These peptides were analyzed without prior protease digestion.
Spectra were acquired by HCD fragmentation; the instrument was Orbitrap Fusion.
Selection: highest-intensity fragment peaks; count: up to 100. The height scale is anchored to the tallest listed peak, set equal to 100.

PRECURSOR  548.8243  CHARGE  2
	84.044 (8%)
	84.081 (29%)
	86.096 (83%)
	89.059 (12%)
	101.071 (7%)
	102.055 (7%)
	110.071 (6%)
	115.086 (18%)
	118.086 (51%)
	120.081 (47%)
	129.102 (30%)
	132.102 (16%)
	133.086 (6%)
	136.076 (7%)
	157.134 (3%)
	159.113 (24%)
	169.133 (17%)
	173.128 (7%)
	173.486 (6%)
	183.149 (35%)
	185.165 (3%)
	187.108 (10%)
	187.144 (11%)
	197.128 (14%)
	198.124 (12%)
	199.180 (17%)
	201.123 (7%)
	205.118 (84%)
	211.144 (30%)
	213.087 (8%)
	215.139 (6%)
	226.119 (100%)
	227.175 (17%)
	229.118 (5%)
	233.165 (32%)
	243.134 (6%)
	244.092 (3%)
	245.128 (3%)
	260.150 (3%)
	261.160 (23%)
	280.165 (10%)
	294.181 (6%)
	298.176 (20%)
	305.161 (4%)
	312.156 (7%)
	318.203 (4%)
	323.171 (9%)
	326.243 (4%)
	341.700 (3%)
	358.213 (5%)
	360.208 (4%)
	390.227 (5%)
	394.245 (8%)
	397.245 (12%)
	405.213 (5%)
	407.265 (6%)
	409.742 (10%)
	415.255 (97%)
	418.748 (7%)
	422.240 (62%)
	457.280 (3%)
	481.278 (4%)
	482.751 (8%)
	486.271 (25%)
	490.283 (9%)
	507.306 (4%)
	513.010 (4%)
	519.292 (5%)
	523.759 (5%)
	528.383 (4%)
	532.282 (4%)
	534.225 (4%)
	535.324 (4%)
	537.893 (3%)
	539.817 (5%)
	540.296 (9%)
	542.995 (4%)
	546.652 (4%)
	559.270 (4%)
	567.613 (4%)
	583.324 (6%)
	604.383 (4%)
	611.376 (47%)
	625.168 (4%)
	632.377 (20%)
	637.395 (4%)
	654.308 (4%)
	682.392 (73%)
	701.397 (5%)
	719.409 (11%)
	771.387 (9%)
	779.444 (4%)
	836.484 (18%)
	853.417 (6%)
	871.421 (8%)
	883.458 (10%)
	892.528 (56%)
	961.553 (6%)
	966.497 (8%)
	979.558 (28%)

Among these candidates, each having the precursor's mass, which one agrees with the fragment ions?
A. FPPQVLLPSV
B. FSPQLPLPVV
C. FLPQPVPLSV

Option: C; peptide: FLPQPVPLSV. In terms of matched b and y ions, the counts are 7 for A, 2 for B and 14 for C.

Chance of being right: 99%
What each peak is: immonium Q-NH3 at 84.044; immonium L/I at 86.096; immonium Q at 101.071; y1+ at 118.086; immonium F at 120.081; int(PV-CO) at 169.133; int(LS-CO) at 173.128; int(LP-CO) at 183.149; y2-H2O+ at 187.108; int(PV) at 197.128; int(PQ-CO) at 198.124; int(LS) at 201.123; y2+ at 205.118; int(LP) at 211.144; int(PQ) at 226.119; a2+ at 233.165; b2+ at 261.160; int(PLS-H2O) at 280.165; int(PVP) at 294.181; int(PLS) at 298.176; y3+ at 318.203; int(PQP) at 323.171; b3+ at 358.213; y4-H2O+ at 397.245; int(PVPL) at 407.265; y4+ at 415.255; int(PQPV) at 422.240; b4+ at 486.271; int(PQPVP) at 519.292; p-H2O++ at 539.817; b5+ at 583.324; y6+ at 611.376; int(PQPVPL) at 632.377; b6+ at 682.392; b7+ at 779.444; y8+ at 836.484; b8+ at 892.528; b9-H2O+ at 961.553; b9+ at 979.558